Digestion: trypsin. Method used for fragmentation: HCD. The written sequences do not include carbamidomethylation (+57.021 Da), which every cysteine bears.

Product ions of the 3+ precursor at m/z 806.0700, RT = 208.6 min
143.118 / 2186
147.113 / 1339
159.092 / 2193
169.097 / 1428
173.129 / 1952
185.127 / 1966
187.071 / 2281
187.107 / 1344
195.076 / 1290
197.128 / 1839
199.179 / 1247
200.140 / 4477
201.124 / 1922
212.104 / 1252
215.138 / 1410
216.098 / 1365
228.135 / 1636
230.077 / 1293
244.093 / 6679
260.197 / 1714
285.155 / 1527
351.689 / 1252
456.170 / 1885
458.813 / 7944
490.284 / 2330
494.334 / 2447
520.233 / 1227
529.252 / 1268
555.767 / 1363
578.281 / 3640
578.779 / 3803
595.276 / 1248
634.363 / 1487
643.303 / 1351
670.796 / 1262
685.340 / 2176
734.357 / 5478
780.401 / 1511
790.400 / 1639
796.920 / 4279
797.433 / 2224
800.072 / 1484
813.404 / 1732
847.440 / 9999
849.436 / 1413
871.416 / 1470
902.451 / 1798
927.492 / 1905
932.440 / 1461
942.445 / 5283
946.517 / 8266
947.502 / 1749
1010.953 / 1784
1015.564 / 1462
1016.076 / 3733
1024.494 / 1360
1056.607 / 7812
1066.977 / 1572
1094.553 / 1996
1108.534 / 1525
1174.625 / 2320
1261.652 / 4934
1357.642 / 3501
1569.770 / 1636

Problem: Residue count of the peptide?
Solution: A total of 20 residues.

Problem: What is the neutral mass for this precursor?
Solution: Take the m/z, subtract 1.00728, multiply what remains by 3, and you get 2415.188 Da.

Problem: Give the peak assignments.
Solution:
147.113  y1
159.092  imm. W
260.197  y2
490.284  y4
520.233  b8-NH3²⁺
578.281  b9²⁺
578.779  b9²⁺ isotope
670.796  b11-NH3²⁺
685.340  b5
734.357  y6
800.072  prec-H2O³⁺
813.404  b6
847.440  y7
942.445  b7
946.517  y8
1174.625  y10
1261.652  y11
1569.770  b13

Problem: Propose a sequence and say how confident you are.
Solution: WRVENQENVSN[Deamidated]LVIEDTELK, 99%